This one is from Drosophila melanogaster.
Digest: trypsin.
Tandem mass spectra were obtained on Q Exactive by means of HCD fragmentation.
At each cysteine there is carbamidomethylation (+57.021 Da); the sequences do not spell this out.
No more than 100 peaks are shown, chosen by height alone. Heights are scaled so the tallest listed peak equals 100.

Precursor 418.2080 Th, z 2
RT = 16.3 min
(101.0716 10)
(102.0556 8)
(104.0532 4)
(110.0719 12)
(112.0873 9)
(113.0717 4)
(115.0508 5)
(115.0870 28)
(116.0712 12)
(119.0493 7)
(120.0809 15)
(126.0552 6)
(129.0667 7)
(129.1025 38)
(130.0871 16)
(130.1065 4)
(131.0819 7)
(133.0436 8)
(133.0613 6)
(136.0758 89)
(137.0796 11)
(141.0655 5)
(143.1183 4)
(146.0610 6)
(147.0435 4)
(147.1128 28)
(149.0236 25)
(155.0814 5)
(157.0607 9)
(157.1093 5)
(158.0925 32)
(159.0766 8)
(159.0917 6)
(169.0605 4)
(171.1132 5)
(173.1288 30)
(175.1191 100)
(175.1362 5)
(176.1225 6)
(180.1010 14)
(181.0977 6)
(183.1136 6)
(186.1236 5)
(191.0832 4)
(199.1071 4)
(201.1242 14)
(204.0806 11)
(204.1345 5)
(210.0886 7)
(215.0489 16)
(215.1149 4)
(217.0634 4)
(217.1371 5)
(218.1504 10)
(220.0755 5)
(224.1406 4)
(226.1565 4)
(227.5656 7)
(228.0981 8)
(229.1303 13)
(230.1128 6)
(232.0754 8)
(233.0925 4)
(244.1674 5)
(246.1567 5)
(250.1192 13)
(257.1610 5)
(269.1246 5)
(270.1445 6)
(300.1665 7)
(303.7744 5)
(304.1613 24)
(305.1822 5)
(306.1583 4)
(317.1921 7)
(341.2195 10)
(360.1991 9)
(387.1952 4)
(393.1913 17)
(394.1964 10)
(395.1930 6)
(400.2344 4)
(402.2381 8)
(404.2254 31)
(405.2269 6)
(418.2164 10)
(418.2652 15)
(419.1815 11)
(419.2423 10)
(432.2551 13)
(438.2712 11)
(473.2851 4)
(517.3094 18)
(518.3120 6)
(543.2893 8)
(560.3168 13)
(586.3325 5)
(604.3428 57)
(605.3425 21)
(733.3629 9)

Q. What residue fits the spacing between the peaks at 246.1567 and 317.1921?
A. They sit 71.0354 apart, and that matches alanine (A) (residue mass 71.0371).

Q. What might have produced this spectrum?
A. ACSLSAAR 99%

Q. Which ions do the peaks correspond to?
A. y1 = 175.12; y6 = 604.34; y1-17 = 158.09; y4 = 404.23; y6 13C = 605.34; y5 = 517.31; y2-17 = 229.13; a2 = 204.08; imm(R-17) = 112.09; b2 = 232.08; imm(C(cam)) = 133.04; y3-17 = 300.17; y3 = 317.19; y5 13C = 518.31; y4 13C = 405.23; internal SAA = 230.11; y1 13C = 176.12; y1-18 = 157.11; y2 = 246.16; y6-18 = 586.33; y4-17 = 387.20

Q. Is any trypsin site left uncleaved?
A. None were missed.